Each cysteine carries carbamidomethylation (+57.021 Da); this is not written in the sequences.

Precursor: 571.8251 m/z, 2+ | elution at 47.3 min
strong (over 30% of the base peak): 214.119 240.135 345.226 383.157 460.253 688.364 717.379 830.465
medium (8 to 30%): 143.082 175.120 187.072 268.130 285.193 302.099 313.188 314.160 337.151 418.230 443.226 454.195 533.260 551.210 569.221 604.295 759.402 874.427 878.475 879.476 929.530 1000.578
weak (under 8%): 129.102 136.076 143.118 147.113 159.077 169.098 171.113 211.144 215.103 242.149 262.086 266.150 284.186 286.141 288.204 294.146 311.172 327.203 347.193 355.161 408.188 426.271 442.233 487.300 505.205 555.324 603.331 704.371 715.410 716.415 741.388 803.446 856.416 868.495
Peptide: AAAVLLADAAEK
Estimated confidence: firm, 99%
Molecular formula: C50H87N13O17
Theoretical neutral mass: 1141.6343 Da
Matched intensity: 28%
Annotated peaks: 129.102 -> y1-H2O, 143.082 -> b2, 147.113 -> y1, 214.119 -> b3, 242.149 -> internal-AAV, 285.193 -> a4, 313.188 -> b4, 347.193 -> y3, 418.230 -> y4, 426.271 -> b5, 533.260 -> y5, 604.295 -> y6, 717.379 -> y7, 830.465 -> y8, 929.530 -> y9, 1000.578 -> y10

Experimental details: Proteolysis was carried out with trypsin. Fragmentation was carried out by HCD, with Q Exactive as the instrument.